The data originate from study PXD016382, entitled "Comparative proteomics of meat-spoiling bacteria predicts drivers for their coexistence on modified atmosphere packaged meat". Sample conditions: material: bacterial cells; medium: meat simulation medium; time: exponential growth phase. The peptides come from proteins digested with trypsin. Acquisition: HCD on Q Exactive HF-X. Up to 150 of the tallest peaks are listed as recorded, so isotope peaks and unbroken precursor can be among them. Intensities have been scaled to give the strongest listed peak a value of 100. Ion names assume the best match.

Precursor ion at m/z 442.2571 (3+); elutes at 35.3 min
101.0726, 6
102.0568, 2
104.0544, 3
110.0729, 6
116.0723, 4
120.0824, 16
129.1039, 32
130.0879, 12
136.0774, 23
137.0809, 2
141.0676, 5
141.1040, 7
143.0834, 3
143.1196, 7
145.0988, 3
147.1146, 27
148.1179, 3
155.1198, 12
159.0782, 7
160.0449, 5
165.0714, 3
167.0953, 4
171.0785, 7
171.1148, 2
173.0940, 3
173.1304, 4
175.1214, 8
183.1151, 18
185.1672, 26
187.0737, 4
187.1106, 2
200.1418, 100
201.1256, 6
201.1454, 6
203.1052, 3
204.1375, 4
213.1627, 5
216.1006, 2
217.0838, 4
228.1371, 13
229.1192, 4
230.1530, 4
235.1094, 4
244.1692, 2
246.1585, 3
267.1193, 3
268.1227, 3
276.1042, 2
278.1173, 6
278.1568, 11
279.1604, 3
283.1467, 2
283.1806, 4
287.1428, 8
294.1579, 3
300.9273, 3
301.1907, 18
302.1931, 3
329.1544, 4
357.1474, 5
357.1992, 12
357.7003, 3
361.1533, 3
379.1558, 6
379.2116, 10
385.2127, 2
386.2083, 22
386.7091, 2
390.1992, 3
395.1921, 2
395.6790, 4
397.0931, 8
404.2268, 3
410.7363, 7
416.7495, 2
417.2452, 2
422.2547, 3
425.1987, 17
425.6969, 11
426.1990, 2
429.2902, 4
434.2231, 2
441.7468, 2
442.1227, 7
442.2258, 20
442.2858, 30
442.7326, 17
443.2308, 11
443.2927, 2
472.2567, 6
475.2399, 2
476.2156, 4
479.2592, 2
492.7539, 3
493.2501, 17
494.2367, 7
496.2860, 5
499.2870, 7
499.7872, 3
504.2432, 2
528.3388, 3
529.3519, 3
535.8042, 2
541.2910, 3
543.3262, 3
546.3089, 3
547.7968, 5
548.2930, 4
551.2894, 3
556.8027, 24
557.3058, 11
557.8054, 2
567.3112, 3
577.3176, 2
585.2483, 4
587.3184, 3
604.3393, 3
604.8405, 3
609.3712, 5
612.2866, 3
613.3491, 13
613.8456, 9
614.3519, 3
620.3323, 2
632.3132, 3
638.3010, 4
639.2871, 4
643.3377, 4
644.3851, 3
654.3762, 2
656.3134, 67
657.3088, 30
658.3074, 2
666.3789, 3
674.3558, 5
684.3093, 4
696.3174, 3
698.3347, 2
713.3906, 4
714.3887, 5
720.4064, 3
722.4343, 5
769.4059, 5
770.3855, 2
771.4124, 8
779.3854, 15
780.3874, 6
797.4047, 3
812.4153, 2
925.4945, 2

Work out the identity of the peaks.
147.1146 y1; 204.1375 y2; 301.1907 y3; 429.2902 y4; 722.4343 y6; 499.2870 y8²⁺; 556.8027 y9²⁺; 613.3491 y10²⁺; 213.1627 b2; 797.4047 b6; 129.1039 y1-H2O; 130.0879 y1-NH3; 187.1106 y2-NH3; 283.1806 y3-H2O; 417.2452 y7-NH3²⁺; 547.7968 y9-H2O²⁺; 604.3393 y10-H2O²⁺; 779.3854 b6-H2O; 390.1992 b6-H2O²⁺; 185.1672 a2; 769.4059 a6; 422.2547 int(H[Carbamidomethyl]VK); 585.2483 int(DFQH[Carbamidomethyl]); 101.0726 imm Q; 110.0729 imm H; 120.0824 imm F; 148.1179 y1 isotope; 302.1931 y3 isotope; 499.7872 y8²⁺ isotope; 557.3058 y9²⁺ isotope; 557.8054 y9²⁺ 2nd isotope; 604.8405 y10-H2O²⁺ isotope; 613.8456 y10²⁺ isotope; 614.3519 y10²⁺ 2nd isotope; 780.3874 b6-H2O isotope

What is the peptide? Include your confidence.
VLDFQH[Carbamidomethyl]VKPGK
How sure: fairly confident, 90%